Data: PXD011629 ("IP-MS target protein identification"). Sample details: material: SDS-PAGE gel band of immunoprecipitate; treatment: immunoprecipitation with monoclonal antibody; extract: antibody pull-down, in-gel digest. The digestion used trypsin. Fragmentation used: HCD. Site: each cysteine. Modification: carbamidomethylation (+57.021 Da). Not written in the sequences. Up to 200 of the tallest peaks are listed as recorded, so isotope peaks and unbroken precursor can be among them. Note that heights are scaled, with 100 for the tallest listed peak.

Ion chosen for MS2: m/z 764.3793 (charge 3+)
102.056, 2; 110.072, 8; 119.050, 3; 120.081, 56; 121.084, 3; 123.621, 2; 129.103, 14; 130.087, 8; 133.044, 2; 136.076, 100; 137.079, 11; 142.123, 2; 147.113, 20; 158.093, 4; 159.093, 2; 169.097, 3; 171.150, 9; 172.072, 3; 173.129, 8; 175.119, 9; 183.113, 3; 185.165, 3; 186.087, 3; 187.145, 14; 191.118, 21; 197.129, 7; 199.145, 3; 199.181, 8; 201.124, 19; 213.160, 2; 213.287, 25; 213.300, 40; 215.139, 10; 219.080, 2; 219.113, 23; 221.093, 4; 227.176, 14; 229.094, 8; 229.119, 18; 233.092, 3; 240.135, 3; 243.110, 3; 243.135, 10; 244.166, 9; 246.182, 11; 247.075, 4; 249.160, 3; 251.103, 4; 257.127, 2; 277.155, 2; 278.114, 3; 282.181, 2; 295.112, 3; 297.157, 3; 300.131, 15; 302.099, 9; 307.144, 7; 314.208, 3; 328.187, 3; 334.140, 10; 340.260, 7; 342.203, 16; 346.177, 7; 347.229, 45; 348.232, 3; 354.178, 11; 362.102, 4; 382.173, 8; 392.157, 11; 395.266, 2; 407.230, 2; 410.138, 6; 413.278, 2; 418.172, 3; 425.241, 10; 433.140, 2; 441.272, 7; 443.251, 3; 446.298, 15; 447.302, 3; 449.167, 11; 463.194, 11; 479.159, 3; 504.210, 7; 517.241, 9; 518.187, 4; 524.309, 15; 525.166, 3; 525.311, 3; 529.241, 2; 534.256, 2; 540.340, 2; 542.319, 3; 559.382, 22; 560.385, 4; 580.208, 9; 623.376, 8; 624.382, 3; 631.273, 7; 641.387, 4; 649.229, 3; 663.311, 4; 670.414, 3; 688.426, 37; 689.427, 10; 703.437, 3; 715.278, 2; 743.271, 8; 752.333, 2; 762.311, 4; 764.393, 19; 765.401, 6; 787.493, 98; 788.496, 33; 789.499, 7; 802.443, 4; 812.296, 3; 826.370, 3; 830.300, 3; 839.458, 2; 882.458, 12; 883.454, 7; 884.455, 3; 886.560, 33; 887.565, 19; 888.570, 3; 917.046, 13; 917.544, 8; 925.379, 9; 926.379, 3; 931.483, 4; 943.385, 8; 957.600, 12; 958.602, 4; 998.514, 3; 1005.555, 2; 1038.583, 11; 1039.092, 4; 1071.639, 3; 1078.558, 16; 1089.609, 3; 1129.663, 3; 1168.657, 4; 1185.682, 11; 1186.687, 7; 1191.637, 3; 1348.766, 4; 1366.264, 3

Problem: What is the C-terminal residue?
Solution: Lysine, written K.

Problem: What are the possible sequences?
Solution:
* FADDMYSLYGGNAVVELVTVK (confidence 99%)

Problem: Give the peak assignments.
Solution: y1+ at 147.113; y2+ at 246.182; y3+ at 347.229; y4+ at 446.298; y5+ at 559.382; y6+ at 688.426; y7+ at 787.493; y8+ at 886.560; y9+ at 957.600; y10+ at 1071.639; y12+ at 1185.682; b2+ at 219.113; b3+ at 334.140; b4+ at 449.167; b5+ at 580.208; b6+ at 743.271; b7+ at 830.300; b8+ at 943.385; y1-H2O+ at 129.103; y1-NH3+ at 130.087; y4-NH3++ at 215.139; y6-H2O+ at 670.414; y12-NH3+ at 1168.657; b7-H2O+ at 812.296; b8-H2O+ at 925.379; a2+ at 191.118; a6+ at 715.278; internal NA-CO at 158.093; internal VV-CO at 171.150; internal GN at 172.072; internal SL-CO at 173.129; internal SL-H2O at 183.113; internal LV-CO at 185.165; internal NA at 186.087; internal VV at 199.145; internal SL at 201.124; internal LV at 213.160; internal DM-CO at 219.080; internal YG at 221.093; internal GGN at 229.094; internal VE at 229.119; internal YS-H2O at 233.092; internal GNA at 243.110; internal EL at 243.135; internal DM at 247.075; internal LY-CO at 249.160; internal YS at 251.103; internal LY at 277.155; internal YGG at 278.114; internal MY at 295.112; internal GGNA at 300.131; internal ADD at 302.099; internal LVT at 314.208; internal VVE at 328.187; internal VEL at 342.203; internal DDM at 362.102; internal YGGN at 392.157; internal DMY at 410.138; internal LVTV at 413.278; internal ADDM at 433.140; internal VVEL at 441.272; internal ELVT at 443.251; internal DDMY at 525.166; E immonium at 102.056; F immonium at 120.081; Y immonium at 136.076; F immonium 13C at 121.084; Y immonium 13C at 137.079; y3+ 13C at 348.232; y4+ 13C at 447.302; y5+ 13C at 560.385; y6+ 13C at 689.427; y7+ 13C at 788.496; y7+ 13C2 at 789.499; y8+ 13C at 887.565; y8+ 13C2 at 888.570; b8-H2O+ 13C at 926.379; y9+ 13C at 958.602; y12+ 13C at 1186.687

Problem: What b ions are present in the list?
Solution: b2, b3, b4, b5, b6, b7 and b8.